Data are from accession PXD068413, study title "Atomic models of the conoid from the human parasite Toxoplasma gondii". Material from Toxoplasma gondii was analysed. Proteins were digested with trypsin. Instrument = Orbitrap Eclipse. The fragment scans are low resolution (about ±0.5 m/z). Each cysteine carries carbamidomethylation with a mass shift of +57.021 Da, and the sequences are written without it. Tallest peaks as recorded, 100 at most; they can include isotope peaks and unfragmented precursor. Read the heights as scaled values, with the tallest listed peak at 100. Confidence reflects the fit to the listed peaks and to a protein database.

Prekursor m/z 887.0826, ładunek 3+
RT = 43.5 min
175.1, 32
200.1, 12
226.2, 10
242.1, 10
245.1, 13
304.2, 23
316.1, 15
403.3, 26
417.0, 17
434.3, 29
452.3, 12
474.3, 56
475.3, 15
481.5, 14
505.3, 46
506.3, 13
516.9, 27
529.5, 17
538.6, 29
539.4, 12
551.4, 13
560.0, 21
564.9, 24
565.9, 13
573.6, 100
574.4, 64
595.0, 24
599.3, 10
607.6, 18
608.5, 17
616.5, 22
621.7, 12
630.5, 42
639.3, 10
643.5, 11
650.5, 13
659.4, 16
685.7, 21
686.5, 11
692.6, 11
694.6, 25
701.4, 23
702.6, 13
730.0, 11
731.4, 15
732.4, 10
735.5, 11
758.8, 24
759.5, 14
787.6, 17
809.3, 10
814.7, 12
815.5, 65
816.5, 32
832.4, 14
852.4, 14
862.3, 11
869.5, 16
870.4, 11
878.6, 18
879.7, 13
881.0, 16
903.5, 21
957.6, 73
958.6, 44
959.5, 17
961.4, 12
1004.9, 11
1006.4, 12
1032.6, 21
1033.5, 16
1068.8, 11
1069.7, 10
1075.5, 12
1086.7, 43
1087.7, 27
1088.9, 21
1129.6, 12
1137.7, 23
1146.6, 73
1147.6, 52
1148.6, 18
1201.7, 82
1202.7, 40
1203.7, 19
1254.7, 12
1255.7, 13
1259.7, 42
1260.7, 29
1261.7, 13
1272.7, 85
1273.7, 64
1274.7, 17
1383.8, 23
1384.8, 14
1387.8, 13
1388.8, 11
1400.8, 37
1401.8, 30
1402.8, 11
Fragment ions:
y1 175.1
y2 304.2
y3 403.3
y4 474.3
y7 815.5
y9 957.6
y10 1086.7
y11 1201.7
y12 1272.7
y13 1400.8
y15^2+ 814.7
b3 226.2
b5 434.3
b6 505.3
b8 731.4
b10 903.5
b10^2+ 452.3
b11 1032.6
b11^2+ 516.9
b12 1146.6
b13 1259.7
b13^2+ 630.5
b14 1387.8
b14^2+ 694.6
b15^2+ 730.0
b16^2+ 787.6
y12-H2O 1254.7
y12-NH3 1255.7
y5 or b12^2+ 573.6
y4 13C 475.3
b6 13C 506.3
y7 13C 816.5
y9 13C 958.6
b11 13C 1033.5
y10 13C 1087.7
b12 13C 1147.6
y11 13C 1202.7
b13 13C 1260.7
y12 13C 1273.7
b14 13C 1388.8
y13 13C 1401.8
Proposed sequence: APGAHAPEGDENIQADEAANQVAVER, almost certain, 99%
PTMs: none
Mass error: -0.4 ppm
Explained intensity: 60%
Bond coverage: 17 of 25
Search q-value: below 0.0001
Protein match: Cupin domain-containing protein (TGME49_213040, S8F8V9)
Residues: 668-693
Species: Toxoplasma gondii
Precursor neutral mass: 2658.226 Da
Order not shown by the fragments: A1-G3, A4-H5, P7-E8, G9-D10, N20-V22